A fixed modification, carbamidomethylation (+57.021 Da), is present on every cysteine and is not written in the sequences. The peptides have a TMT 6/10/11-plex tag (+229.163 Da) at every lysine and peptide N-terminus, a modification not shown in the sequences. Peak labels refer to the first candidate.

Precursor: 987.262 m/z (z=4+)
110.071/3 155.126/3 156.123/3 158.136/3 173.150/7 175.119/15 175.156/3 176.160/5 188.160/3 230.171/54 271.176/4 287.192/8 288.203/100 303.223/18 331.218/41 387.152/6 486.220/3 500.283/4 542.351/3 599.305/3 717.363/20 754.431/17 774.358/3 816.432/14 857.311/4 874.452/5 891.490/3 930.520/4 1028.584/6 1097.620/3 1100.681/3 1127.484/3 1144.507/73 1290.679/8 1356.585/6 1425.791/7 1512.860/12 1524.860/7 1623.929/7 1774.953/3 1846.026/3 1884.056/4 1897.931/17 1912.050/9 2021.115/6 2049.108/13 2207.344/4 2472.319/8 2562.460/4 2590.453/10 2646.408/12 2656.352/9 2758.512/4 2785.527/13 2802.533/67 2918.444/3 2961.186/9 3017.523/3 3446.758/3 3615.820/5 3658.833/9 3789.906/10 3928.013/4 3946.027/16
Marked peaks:
| m/z | ion |
|---|---|
| 175.12 | y1 |
| 288.20 | y2 |
| 500.28 | y4 |
| 774.36 | y6 |
| 1144.51 | y10 |
| 1356.59 | y12 |
| 1897.93 | y15 |
| 2656.35 | y19 |
| 2918.44 | y21 |
| 3017.52 | y22 |
| 3615.82 | y28 |
| 331.22 | b1 |
| 717.36 | b5 |
| 816.43 | b6 |
| 1028.58 | b8 |
| 1290.68 | b10 |
| 1912.05 | b13 |
| 2049.11 | b14 |
| 2590.45 | b17 |
| 2802.53 | b19 |
| 3446.76 | b25 |
| 3658.83 | b27 |
| 271.18 | y2-NH3 |
| 1127.48 | y10-NH3 |
| 2785.53 | b19-NH3 |
| 303.22 | a1 |
| 1884.06 | a13 |
| 2021.12 | a14 |
| 2562.46 | a17 |
| 3946.03 | prec |
| 387.15 | internal PSSD |
| 486.22 | internal PSSDV |
| 542.35 | internal PSK |
| 599.31 | internal PSSDVL |
| 754.43 | internal PSKPD |
| 110.07 | immonium H |
| 230.17 | cleaved tag |
Leading candidate: TPSSDVLVFDYTKHPSKPDPSGECNPDLR
Probability: 99%
Theoretical neutral mass: 3945.0187 Da
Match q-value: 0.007
Protein: Histone-binding protein RBBP4 (RBBP4, Q09028)
Taxon: Homo sapiens
Residues the ladder does not order: P2-D5, F9-D10, Y11-K13, P15-K17, P18-D19, P20-E23, C24-N25, P26-D27

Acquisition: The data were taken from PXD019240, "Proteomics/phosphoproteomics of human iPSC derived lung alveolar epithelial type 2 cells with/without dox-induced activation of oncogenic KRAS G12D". Sample organism: Homo sapiens. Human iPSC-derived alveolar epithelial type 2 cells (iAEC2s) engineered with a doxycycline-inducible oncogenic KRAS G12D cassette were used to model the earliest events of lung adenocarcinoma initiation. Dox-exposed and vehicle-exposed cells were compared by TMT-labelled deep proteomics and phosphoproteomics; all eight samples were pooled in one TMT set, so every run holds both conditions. The sample: strain: iPSC line with NKX2-1 GFP and SFTPC tdTomato reporters; material: iPSC-derived alveolar epithelial type 2 cells; genotype: doxycycline-inducible KRAS G12D in AAVS1; extract: whole proteome; tmt mix: doxycycline vs vehicle. The peptides come from proteins digested with trypsin. MS instrument: Q Exactive HF-X. Fragment m/z values are singly charged equivalents where a charge could be assigned, and as recorded otherwise.